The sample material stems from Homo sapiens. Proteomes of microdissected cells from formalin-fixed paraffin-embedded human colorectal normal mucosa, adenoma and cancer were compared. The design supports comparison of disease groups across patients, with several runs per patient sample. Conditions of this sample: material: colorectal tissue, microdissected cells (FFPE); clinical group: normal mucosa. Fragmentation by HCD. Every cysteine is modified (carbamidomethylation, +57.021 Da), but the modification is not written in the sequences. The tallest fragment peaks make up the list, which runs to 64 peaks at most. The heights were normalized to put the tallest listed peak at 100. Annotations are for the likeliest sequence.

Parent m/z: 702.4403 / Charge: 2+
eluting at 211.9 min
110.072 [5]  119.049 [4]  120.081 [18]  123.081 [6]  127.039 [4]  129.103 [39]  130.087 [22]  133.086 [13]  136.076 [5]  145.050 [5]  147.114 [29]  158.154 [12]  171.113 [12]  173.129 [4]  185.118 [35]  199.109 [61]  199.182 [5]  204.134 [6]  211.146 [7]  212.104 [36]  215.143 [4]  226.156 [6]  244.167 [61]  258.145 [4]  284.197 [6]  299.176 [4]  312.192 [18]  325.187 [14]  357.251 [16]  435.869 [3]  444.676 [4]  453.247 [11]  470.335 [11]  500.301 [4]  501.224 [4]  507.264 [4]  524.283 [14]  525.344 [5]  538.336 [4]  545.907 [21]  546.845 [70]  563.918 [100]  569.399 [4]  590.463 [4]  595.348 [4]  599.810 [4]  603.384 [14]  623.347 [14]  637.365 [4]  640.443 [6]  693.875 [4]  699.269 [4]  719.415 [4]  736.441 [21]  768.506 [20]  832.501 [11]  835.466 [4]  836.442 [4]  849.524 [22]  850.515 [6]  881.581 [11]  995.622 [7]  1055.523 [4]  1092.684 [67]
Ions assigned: y1 147.114, y2 244.167, y3 357.251, y4 470.335, y5 569.399, y6 640.443, y7 768.506, y8 881.581, y9 995.622, y10 1092.684, y10^2 546.845, y11^2 603.384, b2 199.109, b3 312.192, b8 835.466, y1-H2O 129.103, y1-NH3 130.087, y2-H2O 226.156, y10-NH3^2 538.336, a2 171.113, a3 284.197, internal LP 211.146, internal PN 212.104, internal LPN 325.187, internal PNIQ 453.247, internal PNIQA 524.283
Call: [Acetyl]-GVLPNIQAVLLPK, probability 99%
PTMs: acetylation on the N-terminus
Theoretical neutral mass: 1402.8548 Da
Precursor mass error: +8.0 ppm
Explained intensity: 60%
Cleavages seen: 11 of 12
Residues the ladder does not order: G1-V2